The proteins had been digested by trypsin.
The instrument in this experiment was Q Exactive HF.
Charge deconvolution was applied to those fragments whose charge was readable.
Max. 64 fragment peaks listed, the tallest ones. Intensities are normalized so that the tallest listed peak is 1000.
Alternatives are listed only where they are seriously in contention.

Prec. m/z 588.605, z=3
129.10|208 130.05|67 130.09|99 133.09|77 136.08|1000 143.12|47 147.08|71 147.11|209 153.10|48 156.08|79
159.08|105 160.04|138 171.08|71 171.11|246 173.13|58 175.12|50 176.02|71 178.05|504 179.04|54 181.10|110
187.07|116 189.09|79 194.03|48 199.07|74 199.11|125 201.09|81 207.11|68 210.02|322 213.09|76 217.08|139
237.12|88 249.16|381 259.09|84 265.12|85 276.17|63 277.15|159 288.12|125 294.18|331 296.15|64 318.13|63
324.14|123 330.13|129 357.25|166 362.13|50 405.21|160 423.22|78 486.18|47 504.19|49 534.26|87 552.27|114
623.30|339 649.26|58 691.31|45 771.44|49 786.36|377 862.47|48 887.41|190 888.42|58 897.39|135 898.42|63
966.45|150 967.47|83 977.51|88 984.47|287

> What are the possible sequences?
1. IYTDTGEPTYAEEFK, probability 99%

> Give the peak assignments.
129.10 = y1-H2O, 130.09 = y1-NH3, 136.08 = imm Y, 147.11 = y1, 159.08 = internal TG, 171.11 = internal PT-CO, 181.10 = internal PT-H2O, 187.07 = internal GE, 189.09 = internal TD-CO, 199.07 = internal TD-H2O, 199.11 = internal PT, 201.09 = internal AE, 217.08 = internal TD, 237.12 = internal YT-CO, 249.16 = a2, 259.09 = internal EE, 265.12 = internal YT, 276.17 = y2-H2O, 277.15 = b2, 288.12 = internal TGE, 294.18 = y2, 330.13 = internal AEE, 405.21 = y3-H2O, 423.22 = y3, 534.26 = y4-H2O, 552.27 = y4, 623.30 = y5, 786.36 = y6, 887.41 = y7, 966.45 = y8-H2O, 984.47 = y8